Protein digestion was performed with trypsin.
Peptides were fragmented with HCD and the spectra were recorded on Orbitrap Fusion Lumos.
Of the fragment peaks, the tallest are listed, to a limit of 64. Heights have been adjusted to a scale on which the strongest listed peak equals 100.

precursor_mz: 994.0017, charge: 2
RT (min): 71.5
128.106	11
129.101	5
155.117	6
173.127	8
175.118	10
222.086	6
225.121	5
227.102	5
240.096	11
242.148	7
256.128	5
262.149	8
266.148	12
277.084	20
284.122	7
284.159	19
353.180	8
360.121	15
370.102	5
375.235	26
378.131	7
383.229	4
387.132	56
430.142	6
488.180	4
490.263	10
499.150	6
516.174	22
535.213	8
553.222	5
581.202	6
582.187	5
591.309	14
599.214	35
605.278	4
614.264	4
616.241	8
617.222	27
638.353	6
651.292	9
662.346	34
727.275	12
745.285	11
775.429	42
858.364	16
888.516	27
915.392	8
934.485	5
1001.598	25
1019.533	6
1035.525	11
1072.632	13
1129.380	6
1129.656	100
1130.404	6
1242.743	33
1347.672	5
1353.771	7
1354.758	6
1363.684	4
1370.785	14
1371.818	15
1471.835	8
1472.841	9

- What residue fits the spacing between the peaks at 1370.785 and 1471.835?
  With a residue mass of 101.048, threonine (T) matches the gap of 101.050.

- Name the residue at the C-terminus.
  R, that is, arginine.

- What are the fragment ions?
  175.118  y1 +R
262.149  y2 +S
375.235  y3 +I
490.263  y4 +D
591.309  y5 +T
662.346  y6 +A
775.429  y7 +L
888.516  y8 +I
1001.598  y9 +L
1072.632  y10 +A
1129.656  y11 +G
1242.743  y12 +I
1370.785  y13 +Q
1471.835  y14 +T
240.096  b2 +[-17.0265]-QQ
387.132  b3 +M[+15.9949]
516.174  b4 +E
617.222  b5 +T
745.285  b6 +Q
858.364  b7 +I
915.392  b8 +G
1353.771  y13-NH3
222.086  b2-H2O
370.102  b3-NH3
499.150  b4-NH3
553.222  b5-CH4SO
599.214  b5-H2O
727.275  b6-H2O
488.180  a4
242.148  int QI
277.084  int M[+15.9949]E
360.121  int M[+15.9949]ET-H2O
378.131  int M[+15.9949]ET
1472.841  y14 iso1

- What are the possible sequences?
  [-17.0265]-QQM[+15.9949]ETQIGALILATDISR - 0.90

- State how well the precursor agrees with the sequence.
  The expected m/z is 994.0119, making the error -10.2 ppm.

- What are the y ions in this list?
  y1, y2, y3, y4, y5, y6, y7, y8, y9, y10, y11, y12, y13 and y14.

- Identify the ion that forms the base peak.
  The ion at m/z 1129.656 is y11, corresponding to the last 11 residues (GALILATDISR), charge 1+.